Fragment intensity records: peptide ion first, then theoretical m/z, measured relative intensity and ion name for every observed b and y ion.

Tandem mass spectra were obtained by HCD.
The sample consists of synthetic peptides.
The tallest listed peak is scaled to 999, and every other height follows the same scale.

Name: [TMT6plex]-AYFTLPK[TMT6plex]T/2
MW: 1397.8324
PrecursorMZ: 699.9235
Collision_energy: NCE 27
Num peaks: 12
301.207 380 b1
464.271 330 b2
477.323 30 y2
574.376 999 y3
611.339 260 b3
640.394 480 b7^2+
687.460 260 y4
712.387 380 b4
788.508 310 y5
825.471 599 b5
935.576 230 y6
1098.640 250 y7

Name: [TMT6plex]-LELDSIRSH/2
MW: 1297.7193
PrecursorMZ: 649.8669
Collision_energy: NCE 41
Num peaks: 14
156.077 999 y1
243.109 220 y2
343.254 240 b1
472.297 260 b2
528.816 80 b7^2+
572.332 90 b8^2+
585.381 80 b3
599.326 330 y5
700.408 689 b4
714.353 80 y6
787.440 470 b5
827.437 140 y7
900.524 140 b6
956.480 120 y8

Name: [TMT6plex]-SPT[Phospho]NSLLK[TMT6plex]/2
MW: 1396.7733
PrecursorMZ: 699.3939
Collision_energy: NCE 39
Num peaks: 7
317.202 999 b1
376.276 709 y1
414.255 40 b2
489.360 390 y2
602.444 150 y3
689.476 150 y4
803.519 180 y5

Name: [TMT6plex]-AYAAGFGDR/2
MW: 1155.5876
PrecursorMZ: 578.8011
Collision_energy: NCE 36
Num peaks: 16
175.119 999 y1
290.146 10 y2
301.207 380 b1
347.167 50 y3
464.271 270 b2
494.236 30 y4
535.308 390 b3
551.257 100 y5
606.345 290 b4
622.294 120 y6
663.366 539 b5
693.331 190 y7
810.435 190 b6
856.395 330 y8
867.456 110 b7
982.483 400 b8

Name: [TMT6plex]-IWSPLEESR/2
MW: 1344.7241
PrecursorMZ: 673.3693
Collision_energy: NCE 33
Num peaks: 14
175.119 260 y1
262.151 869 y2
343.254 699 b1
391.194 250 y3
520.236 20 y4
529.334 290 b2
616.366 509 b3
730.373 260 y6
817.405 300 y7
826.502 230 b5
955.545 330 b6
1003.484 999 y8
1084.588 460 b7
1171.620 110 b8

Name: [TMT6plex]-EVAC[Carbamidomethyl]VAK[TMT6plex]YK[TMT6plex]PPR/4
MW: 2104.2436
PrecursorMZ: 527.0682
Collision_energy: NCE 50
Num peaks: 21
175.119 539 y1
272.172 150 y2
359.213 999 b1
363.745 20 y4^2+
369.224 539 y3
445.276 30 y5^2+
458.281 789 b2
529.318 729 b3
549.997 20 y10^3+
608.860 100 b7^2+
623.905 20 y6^2+
644.385 20 b11^3+
659.424 30 y7^2+
689.349 500 b4
708.958 10 y8^2+
726.482 90 y4
788.417 180 b5
788.974 20 y9^2+
824.492 30 y10^2+
859.455 180 b6
889.546 120 y5

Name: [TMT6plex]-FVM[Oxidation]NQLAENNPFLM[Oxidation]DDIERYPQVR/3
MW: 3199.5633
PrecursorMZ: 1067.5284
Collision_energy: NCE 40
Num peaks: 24
175.119 679 y1
274.187 100 y2
377.239 999 b1
402.246 30 y3
409.735 310 y6^2+
474.257 40 y7^2+
476.307 589 b2
499.299 529 y4
530.799 769 y8^2+
588.312 649 y9^2+
623.342 130 b3
645.826 90 y10^2+
662.362 450 y5
737.385 90 b4
818.463 140 y6
865.444 220 b5
897.946 40 y14^2+
978.528 110 b6
1049.565 100 b7
1060.590 230 y8
1175.617 200 y9
1178.608 70 b8
1290.644 70 y10
1406.694 50 b10

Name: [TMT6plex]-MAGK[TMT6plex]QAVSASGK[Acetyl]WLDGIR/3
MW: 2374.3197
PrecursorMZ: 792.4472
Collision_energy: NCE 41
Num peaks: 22
175.119 440 y1
288.203 30 y2
345.224 999 y3
361.211 170 b1
423.767 50 b4^2+
432.248 80 b2
460.251 80 y4
487.797 180 b5^2+
489.269 50 b3
523.315 170 b6^2+
572.849 110 b7^2+
573.336 80 y5
616.365 100 b8^2+
651.884 40 b9^2+
723.911 40 b11^2+
759.415 60 y6
808.963 90 b12^2+
929.520 40 y7
986.542 30 y8
1045.623 30 b6
1073.574 40 y9
1231.643 50 y11

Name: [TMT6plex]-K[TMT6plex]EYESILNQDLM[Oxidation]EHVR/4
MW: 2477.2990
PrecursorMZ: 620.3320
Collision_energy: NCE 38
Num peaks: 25
175.119 190 y1
206.127 20 y3^2+
274.187 80 y2
294.218 30 b1^2+
344.166 20 y5^2+
358.739 70 b2^2+
400.708 30 y6^2+
411.246 160 y3
440.271 60 b3^2+
504.792 290 b4^2+
540.289 180 y4
548.308 999 b5^2+
587.428 10 b1
604.850 819 b6^2+
661.392 340 b7^2+
687.324 90 y5
718.414 170 b8^2+
782.443 20 b9^2+
800.408 60 y6
839.956 110 b10^2+
915.435 50 y7
1008.577 20 b4
1043.494 10 y8
1095.609 40 b5
1208.693 20 b6

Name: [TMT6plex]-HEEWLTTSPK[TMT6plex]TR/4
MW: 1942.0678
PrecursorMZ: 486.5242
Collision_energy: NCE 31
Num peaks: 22
175.119 20 y1
184.118 20 b1^2+
248.639 70 b2^2+
313.161 200 b3^2+
365.742 50 y4^2+
367.229 140 b1
406.200 180 b4^2+
409.258 80 y5^2+
459.782 250 y6^2+
462.742 50 b5^2+
496.272 110 b2
510.306 999 y7^2+
566.848 549 y8^2+
625.314 380 b3
659.888 240 y9^2+
724.409 40 y10^2+
730.477 10 y4
811.394 160 b4
817.509 10 y5
918.557 10 y6
924.478 20 b5
1019.605 10 y7

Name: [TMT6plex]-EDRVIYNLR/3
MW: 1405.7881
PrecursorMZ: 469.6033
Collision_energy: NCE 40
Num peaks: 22
175.119 999 y1
288.203 160 y2
315.674 599 b3^2+
359.213 290 b1
365.208 180 b4^2+
402.246 320 y3
421.750 350 b5^2+
467.285 360 y7^2+
474.240 549 b2
503.282 310 b6^2+
524.799 300 y8^2+
560.303 539 b7^2+
565.309 949 y4
616.845 110 b8^2+
630.341 40 b3
678.393 639 y5
729.409 30 b4
777.462 360 y6
842.493 30 b5
1005.557 20 b6
1048.590 40 y8
1119.600 50 b7

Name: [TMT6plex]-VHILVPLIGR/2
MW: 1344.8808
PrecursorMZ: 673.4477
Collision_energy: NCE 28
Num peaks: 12
175.119 140 y1
329.239 869 b1
466.298 400 b2
501.339 120 b7^2+
509.332 350 y9^2+
555.361 230 y5
579.382 390 b3
654.430 180 y6
692.466 270 b4
791.534 460 b5
880.598 240 y8
1017.657 999 y9

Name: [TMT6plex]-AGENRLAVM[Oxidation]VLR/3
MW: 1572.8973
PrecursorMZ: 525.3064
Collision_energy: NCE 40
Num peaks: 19
175.119 999 y1
288.203 100 y2
301.207 220 b1
358.229 250 b2
379.211 370 b5^2+
387.271 130 y3
435.753 80 b6^2+
471.272 250 b7^2+
487.271 609 b3
520.806 549 b8^2+
534.307 50 y4
544.324 40 y9^2+
594.324 240 b9^2+
601.314 130 b4
633.375 50 y5
643.858 50 b10^2+
704.412 70 y6
817.496 30 y7
1040.605 60 b8